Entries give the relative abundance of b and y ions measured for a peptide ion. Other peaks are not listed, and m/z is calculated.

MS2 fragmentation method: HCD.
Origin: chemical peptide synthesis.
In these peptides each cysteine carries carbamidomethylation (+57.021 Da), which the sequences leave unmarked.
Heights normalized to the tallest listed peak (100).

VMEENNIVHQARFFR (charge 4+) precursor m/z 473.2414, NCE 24
	175.119: 1.5 <y1>
	231.116: 12.3 <b2>
	354.198: 2.0 <y8+++>
	412.730: 6.3 <y6++>
	429.907: 2.1 <y10+++>
	467.921: 13.0 <y11+++>
	481.259: 35.7 <y7++>
	510.936: 10.5 <y12+++>
	530.794: 76.1 <y8++>
	553.950: 100.0 <y13+++>
	587.336: 20.0 <y9++>
	597.630: 97.4 <y14+++>
	644.357: 13.3 <y10++>
	701.379: 33.2 <y11++>
	717.287: 6.8 <b6>
	765.900: 27.1 <y12++>
	830.421: 13.9 <y13++>

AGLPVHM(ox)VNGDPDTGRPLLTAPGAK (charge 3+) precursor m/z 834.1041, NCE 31
	147.113: 6.5 <y1>
	218.150: 4.5 <y2>
	242.150: 4.4 <b3>
	275.171: 4.5 <y3>
	339.203: 3.6 <b4>
	372.224: 42.4 <y4>
	438.271: 3.2 <b5>
	443.261: 4.9 <y5>
	575.330: 10.2 <b6>
	591.354: 30.3 <y12++>
	697.394: 100.0 <y14++>
	722.365: 5.0 <b7>
	783.418: 4.2 <y16++>
	817.391: 2.9 <b16++>
	821.434: 2.2 <b8>
	840.439: 8.2 <y17++>
	867.530: 5.2 <y9>
	889.973: 12.6 <y18++>
	935.477: 1.9 <b9>
	963.491: 7.2 <y19++>
	1032.021: 6.3 <y20++>
	1065.044: 5.8 <b21++>
	1107.525: 19.1 <b11>
	1130.081: 2.3 <y22++>
	1142.081: 3.7 <b23++>
	1177.600: 2.4 <b24++>
	1319.605: 3.2 <b13>
	1393.780: 4.0 <y14>

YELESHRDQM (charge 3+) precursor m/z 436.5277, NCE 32
	150.058: 16.7 <y1>
	293.113: 24.7 <b2>
	343.656: 19.1 <y5++>
	387.172: 34.9 <y6++>
	451.693: 10.2 <y7++>
	508.235: 27.4 <y8++>
	549.245: 35.2 <y4>
	572.756: 10.8 <y9++>
	686.304: 33.9 <y5>
	773.336: 100.0 <y6>
	902.378: 64.2 <y7>

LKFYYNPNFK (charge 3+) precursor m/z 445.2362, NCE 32
	147.113: 29.3 <y1>
	242.186: 12.3 <b2>
	253.142: 33.3 <y4++>
	294.181: 39.5 <y2>
	389.255: 8.6 <b3>
	408.224: 22.0 <y3>
	505.277: 100.0 <y4>
	552.318: 16.7 <b4>
	610.809: 3.0 <y9++>
	619.320: 14.0 <y5>
	715.381: 7.3 <b5>
	782.383: 7.5 <y6>
	945.446: 2.3 <y7>
	1092.515: 3.5 <y8>

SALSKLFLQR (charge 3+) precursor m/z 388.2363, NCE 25
	159.076: 35.3 <b2>
	175.119: 6.2 <y1>
	208.634: 0.8 <y3++>
	244.147: 0.2 <b5++>
	272.160: 2.5 <b3>
	282.169: 0.8 <y4++>
	303.178: 11.6 <y2>
	338.711: 0.5 <y5++>
	359.193: 1.0 <b4>
	402.758: 33.0 <y6++>
	416.262: 21.5 <y3>
	446.274: 65.3 <y7++>
	487.287: 1.4 <b5>
	502.816: 100.0 <y8++>
	538.335: 26.4 <y9++>
	563.330: 53.6 <y4>
	600.372: 2.7 <b6>
	676.414: 56.9 <y5>
	747.440: 1.4 <b7>
	804.509: 10.1 <y6>
	891.541: 8.3 <y7>

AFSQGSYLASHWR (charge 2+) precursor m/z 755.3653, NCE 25
	175.119: 9.2 <y1>
	219.113: 21.8 <b2>
	306.145: 6.5 <b3>
	361.198: 17.0 <y2>
	434.203: 2.2 <b4>
	491.225: 2.1 <b5>
	498.257: 14.3 <y3>
	538.767: 7.8 <y9++>
	578.257: 4.9 <b6>
	585.289: 32.0 <y4>
	602.797: 19.7 <y10++>
	646.313: 100.0 <y11++>
	656.326: 33.5 <y5>
	719.847: 19.3 <y12++>
	741.320: 4.2 <b7>
	769.410: 26.7 <y6>
	854.404: 1.7 <b8>
	925.441: 4.3 <b9>
	932.474: 25.7 <y7>
	1019.506: 19.3 <y8>
	1076.527: 60.7 <y9>
	1149.532: 4.3 <b11>
	1204.586: 9.8 <y10>
	1291.618: 18.6 <y11>
	1335.612: 4.8 <b12>

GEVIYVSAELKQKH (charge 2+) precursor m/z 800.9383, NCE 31
	156.077: 66.5 <y1>
	187.071: 26.5 <b2>
	284.172: 7.4 <y2>
	286.140: 100.0 <b3>
	399.224: 31.1 <b4>
	412.230: 9.2 <y3>
	470.764: 3.2 <y8++>
	520.298: 5.1 <y9++>
	540.325: 12.0 <y4>
	562.287: 20.1 <b5>
	601.830: 20.5 <y10++>
	653.409: 10.5 <y5>
	658.372: 19.3 <y11++>
	661.356: 8.4 <b6>
	707.906: 8.4 <y12++>
	748.388: 2.5 <b7>
	772.428: 1.0 <y13++>
	782.452: 8.3 <y6>
	819.425: 1.1 <b8>
	853.489: 14.8 <y7>
	940.521: 58.2 <y8>
	948.467: 3.7 <b9>
	1039.589: 40.2 <y9>
	1061.551: 1.7 <b10>
	1202.653: 43.4 <y10>
	1315.737: 8.9 <y11>
	1317.705: 5.5 <b12>
	1414.805: 0.9 <y12>
	1445.800: 9.4 <b13>